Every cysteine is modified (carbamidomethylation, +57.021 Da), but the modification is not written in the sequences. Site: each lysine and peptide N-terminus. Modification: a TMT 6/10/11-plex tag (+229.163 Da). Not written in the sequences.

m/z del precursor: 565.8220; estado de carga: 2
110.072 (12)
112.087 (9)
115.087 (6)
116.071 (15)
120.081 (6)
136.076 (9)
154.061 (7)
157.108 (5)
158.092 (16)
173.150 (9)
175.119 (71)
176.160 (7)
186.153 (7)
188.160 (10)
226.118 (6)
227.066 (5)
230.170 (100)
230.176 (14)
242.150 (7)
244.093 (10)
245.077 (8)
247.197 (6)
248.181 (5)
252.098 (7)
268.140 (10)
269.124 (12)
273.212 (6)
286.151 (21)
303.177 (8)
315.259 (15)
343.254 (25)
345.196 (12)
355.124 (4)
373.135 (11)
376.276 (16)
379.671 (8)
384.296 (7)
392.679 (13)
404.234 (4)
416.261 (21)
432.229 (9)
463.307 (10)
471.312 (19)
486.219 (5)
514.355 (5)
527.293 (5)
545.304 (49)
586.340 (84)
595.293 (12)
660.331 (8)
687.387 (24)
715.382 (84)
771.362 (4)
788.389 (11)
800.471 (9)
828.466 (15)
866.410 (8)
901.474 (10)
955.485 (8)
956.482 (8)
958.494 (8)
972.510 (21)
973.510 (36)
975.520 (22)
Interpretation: LQDEIQR
How sure: 99%
Modifications: only the fixed ones; Formula: C45[13C]4H84N13[15N]O16; Calculated mass: 1129.6294 Da; Bonds covered: 6 of 6; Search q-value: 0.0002; Precursor neutral mass: 1129.629 Da
Matched peaks: [(112.087, "imm(R-NH3)"), (157.108, "y1-H2O"), (158.092, "y1-NH3"), (175.119, "y1"), (227.066, "DE-H2O internal"), (230.170, "tag ion"), (242.150, "IQ internal"), (244.093, "QD internal"), (245.077, "DE internal"), (286.151, "y2-NH3"), (303.177, "y2"), (315.259, "a1"), (343.254, "b1"), (355.124, "QDE-H2O internal"), (373.135, "QDE internal"), (416.261, "y3"), (471.312, "b2"), (486.219, "QDEI internal"), (527.293, "y4-H2O"), (545.304, "y4"), (586.340, "b3"), (660.331, "y5"), (687.387, "a4"), (715.382, "b4"), (771.362, "y6-NH3"), (788.389, "y6"), (800.471, "a5"), (828.466, "b5")]

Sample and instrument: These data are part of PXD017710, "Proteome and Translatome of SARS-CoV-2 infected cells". Organism of origin: Homo sapiens. Sample conditions: run type: fraction series; material: cells; fraction: 1. The digest was prepared with trypsin. The instrument was Q Exactive HF, and the fragmentation method was HCD.